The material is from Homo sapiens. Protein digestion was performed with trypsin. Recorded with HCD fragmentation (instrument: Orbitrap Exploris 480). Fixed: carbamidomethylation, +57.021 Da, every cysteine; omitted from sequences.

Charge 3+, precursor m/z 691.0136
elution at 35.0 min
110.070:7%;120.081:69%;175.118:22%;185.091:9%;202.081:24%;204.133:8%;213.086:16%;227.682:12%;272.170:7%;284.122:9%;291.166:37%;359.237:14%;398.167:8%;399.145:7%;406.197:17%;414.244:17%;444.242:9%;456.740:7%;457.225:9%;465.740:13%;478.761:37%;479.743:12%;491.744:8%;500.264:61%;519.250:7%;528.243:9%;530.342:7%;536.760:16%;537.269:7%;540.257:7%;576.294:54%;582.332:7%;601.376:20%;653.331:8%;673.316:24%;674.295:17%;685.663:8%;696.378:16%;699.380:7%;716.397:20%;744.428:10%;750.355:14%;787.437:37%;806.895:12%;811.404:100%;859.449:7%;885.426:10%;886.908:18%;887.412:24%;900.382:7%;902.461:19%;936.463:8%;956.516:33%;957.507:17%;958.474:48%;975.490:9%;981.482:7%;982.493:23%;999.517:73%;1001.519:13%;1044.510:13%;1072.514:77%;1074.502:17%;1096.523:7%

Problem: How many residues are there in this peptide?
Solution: 19 amino acid residues.

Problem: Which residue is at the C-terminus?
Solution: Residue: arginine (R).

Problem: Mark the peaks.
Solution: 120.081: imm F; 175.118: y1; 185.091: internal PD-CO; 213.086: internal PD; 284.122: internal PDA; 359.237: y3; 398.167: internal PAND; 414.244: b4; 479.743: b9 2+; 491.744: y9-NH3 2+; 500.264: y9 2+; 528.243: b10-NH3 2+; 530.342: y4; 536.760: b10 2+; 582.332: b6; 601.376: y5; 696.378: b7; 699.380: y6-NH3; 716.397: y6; 787.437: y7; 811.404: b8; 885.426: y8-NH3; 902.461: y8; 958.474: b9; 982.493: y9-NH3; 999.517: y9; 1044.510: a10; 1072.514: b10; 1096.523: y10-NH3

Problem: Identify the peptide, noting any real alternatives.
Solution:
1. GTVRPANDFNPDADAK[Carbamyl]ALR | 90%